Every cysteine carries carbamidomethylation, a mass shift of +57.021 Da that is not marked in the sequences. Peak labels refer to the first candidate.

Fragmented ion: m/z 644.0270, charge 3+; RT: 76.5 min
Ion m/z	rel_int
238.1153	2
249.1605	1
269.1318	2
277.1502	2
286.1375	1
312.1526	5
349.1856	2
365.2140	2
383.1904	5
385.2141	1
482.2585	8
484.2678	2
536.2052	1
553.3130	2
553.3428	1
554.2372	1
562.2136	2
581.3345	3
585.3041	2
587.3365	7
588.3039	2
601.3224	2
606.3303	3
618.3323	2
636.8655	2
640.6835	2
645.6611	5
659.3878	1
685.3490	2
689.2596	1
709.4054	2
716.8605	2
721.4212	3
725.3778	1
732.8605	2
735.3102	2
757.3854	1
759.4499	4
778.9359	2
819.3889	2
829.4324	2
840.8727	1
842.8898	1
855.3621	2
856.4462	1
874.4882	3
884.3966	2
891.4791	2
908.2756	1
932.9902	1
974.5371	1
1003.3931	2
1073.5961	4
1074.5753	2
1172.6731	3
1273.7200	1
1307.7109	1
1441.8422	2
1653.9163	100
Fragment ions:
mz,ion
659.3878,y5
974.5371,y8
1073.5961,y9
1172.6731,y10
1441.8422,y13
721.4212,y13++
778.9359,y14++
1653.9163,y15
606.3303,y16+++
277.1502,b2
588.3039,b5
856.4462,y7-NH3
249.1605,a2
286.1375,internal-DVA
383.1904,internal-PDVA
482.2585,internal-PDVAV
581.3345,internal-PDVAVV
Peptide matches:
  LYPDVAVVVTDVENLKR (almost certain)
Modifications: none
Monoisotopic mass: 1929.0571 Da
Share of listed intensity explained: 63%
Order taken from the database: A6-V7, T10-V12, E13-R17

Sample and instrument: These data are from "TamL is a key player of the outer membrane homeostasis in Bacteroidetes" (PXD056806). The sample derives from Flavobacterium johnsoniae. Recorded for this sample: medium: CYE medium. The peptides result from digestion with trypsin. The instrument was timsTOF Pro.